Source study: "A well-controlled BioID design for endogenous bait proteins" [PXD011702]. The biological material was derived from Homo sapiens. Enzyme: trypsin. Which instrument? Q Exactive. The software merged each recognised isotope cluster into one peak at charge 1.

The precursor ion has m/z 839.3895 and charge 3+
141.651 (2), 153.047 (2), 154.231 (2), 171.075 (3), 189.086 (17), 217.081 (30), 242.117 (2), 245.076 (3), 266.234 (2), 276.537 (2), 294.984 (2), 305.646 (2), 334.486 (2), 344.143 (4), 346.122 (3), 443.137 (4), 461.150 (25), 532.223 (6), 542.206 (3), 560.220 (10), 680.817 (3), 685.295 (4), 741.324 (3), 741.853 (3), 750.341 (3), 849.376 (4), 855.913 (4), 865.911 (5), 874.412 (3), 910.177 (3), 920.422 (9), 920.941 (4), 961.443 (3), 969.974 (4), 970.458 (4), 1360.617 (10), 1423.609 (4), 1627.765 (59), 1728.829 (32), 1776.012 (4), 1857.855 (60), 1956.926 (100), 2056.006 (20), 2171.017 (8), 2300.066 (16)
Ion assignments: a2 = 189.086 | b2 = 217.081 | ED internal = 245.076 | EDV internal = 344.143 | b3 = 346.122 | b4-H2O = 443.137 | b4 = 461.150 | a5 = 532.223 | b5-H2O = 542.206 | b5 = 560.220 | y11^2 = 680.817 | y15-H2O^2 = 855.913 | y16-H2O^2 = 920.422 | y16-NH3^2 = 920.941 | y17-H2O^2 = 969.974 | y17-NH3^2 = 970.458 | y11 = 1360.617 | y14 = 1627.765 | y15 = 1728.829 | y16 = 1857.855 | y17 = 1956.926 | y18 = 2056.006 | y19 = 2171.017 | y20 = 2300.066
Candidates:
1. SEEDVVETPAVSHDEHTHQEIK, 90%
PTMs: none
Molecular formula: C105H162N30O42
Bonds covered: 8 of 21
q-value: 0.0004
Protein: Lipoamide acyltransferase component of branched-chain alpha-keto acid dehydrogenase complex, mitochondrial (DBT, P11182)
Protein positions: 146-167
Precursor neutral mass: 2515.147 Da
Order taken from the database: S1-E2, P9-V11, S12-K22